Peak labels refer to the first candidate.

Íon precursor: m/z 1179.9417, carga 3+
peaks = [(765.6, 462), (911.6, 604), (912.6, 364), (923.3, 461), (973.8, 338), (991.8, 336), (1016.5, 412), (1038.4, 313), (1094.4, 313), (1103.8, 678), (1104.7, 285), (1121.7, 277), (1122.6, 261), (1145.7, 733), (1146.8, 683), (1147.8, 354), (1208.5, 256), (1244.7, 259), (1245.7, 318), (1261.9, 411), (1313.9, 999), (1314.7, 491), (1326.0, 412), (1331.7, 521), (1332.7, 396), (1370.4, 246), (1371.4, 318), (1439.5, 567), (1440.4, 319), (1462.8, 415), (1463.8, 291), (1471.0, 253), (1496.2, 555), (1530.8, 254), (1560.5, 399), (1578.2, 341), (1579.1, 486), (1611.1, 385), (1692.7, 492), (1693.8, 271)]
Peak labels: no assignments
Best hit: no reliable match
Precursor neutral mass: 3536.803 Da

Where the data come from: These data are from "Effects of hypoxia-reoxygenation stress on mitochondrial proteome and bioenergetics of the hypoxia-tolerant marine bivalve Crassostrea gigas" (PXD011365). Taxonomy: Magallana gigas. Experimental condition: material: gill mitochondria; extract: phosphoprotein-enriched mitochondrial proteins. Peptides were generated by digestion with trypsin. Fragments were measured at unit resolution, so match them within 0.5 m/z.